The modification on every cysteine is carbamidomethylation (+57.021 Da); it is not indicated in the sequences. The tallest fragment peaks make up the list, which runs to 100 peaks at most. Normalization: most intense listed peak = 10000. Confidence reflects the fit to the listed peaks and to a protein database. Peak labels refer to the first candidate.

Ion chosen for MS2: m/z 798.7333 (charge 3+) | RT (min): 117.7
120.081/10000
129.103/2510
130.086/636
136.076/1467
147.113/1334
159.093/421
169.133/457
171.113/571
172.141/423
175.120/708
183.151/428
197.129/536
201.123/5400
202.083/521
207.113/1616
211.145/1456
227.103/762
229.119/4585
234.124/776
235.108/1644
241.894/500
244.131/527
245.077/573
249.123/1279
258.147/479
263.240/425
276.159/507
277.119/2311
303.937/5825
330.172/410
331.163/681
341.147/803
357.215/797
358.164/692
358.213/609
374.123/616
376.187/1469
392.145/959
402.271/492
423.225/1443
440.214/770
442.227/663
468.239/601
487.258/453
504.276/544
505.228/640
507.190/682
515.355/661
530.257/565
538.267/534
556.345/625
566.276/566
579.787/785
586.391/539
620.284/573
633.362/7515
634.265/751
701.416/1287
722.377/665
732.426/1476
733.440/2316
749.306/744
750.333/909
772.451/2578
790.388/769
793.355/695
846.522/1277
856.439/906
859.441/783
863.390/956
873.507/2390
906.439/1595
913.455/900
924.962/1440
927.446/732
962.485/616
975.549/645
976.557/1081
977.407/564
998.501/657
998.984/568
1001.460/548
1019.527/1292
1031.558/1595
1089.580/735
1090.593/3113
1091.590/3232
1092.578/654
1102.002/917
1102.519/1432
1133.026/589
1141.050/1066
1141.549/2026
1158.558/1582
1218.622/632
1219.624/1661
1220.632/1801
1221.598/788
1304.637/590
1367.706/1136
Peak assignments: 147.113 y1; 244.131 y2; 357.215 y3; 504.276 y4; 793.355 y6; 906.439 y7; 1019.527 y8; 1304.637 y11; 859.441 y15++; 924.962 y16++; 998.501 y17++; 1141.050 y20++; 171.113 b2; 129.103 y1-H2O; 130.086 y1-NH3; 227.103 y2-NH3; 487.258 y4-NH3; 120.081 immonium F; 1141.549 y20++ isotope
Possible sequences: {"IGNNFMDGLKDGIILCEFIN[-17.0265]K": "leaning, 75%"}
Precursor neutral mass: 2393.178 Da

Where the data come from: The origin of the sample is Mus musculus. Sample details: genotype: wild type; health: healthy. Enzymatic digestion was performed using trypsin. MS2 spectra: HCD, acquired on Q Exactive HF-X.